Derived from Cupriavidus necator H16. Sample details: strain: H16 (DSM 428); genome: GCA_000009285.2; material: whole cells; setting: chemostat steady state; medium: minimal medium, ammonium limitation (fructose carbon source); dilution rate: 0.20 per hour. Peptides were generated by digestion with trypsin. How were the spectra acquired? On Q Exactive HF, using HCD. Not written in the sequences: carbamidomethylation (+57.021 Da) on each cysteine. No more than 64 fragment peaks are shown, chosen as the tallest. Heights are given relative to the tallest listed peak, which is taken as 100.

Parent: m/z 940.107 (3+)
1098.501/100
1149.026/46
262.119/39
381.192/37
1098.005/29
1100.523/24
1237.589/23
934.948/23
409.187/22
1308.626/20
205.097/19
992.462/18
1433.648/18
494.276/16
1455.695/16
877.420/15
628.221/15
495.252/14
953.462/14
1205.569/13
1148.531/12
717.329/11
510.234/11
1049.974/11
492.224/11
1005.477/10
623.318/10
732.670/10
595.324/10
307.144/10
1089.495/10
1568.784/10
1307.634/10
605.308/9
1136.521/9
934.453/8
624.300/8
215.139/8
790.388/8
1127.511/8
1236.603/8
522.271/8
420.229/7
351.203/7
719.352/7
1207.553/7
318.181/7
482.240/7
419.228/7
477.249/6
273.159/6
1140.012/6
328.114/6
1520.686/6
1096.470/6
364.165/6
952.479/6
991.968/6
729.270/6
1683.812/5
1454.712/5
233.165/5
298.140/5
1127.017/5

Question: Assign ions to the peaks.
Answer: y21²⁺ (1098.501) | y22²⁺ (1149.026) | b3 (262.119) | a4 (381.192) | b21²⁺ (1098.005) | y10 (1100.523) | y11 (1237.589) | y18²⁺ (934.948) | b4 (409.187) | y12 (1308.626) | b2 (205.097) | y19²⁺ (992.462) | a5 (494.276) | y13 (1455.695) | y5 (495.252) | y9 (953.462) | y23²⁺ (1205.569) | y20²⁺ (1049.974) | b6 (623.318) | a6 (595.324) | y21-H2O²⁺ (1089.495) | y14 (1568.784) | b6-H2O (605.308) | y6 (624.300) | int IT (215.139) | b5 (522.271) | y4-H2O (420.229) | y3 (351.203) | y13-H2O²⁺ (719.352) | int GFI (318.181) | int GFIT (419.228) | y5-H2O (477.249) | y22-H2O²⁺ (1140.012) | int PDD (328.114) | y15 (1683.812)

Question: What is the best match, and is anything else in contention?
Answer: GFGFITPDDGGADLFAHFSEIQ[Deamidated]GSGFK
Certainty: 0.99

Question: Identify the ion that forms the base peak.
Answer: The annotation at m/z 1098.501 is y21²⁺, which stands for the last 21 residues (PDDGGADLFAHFSEIQGSGFK), charge 2+.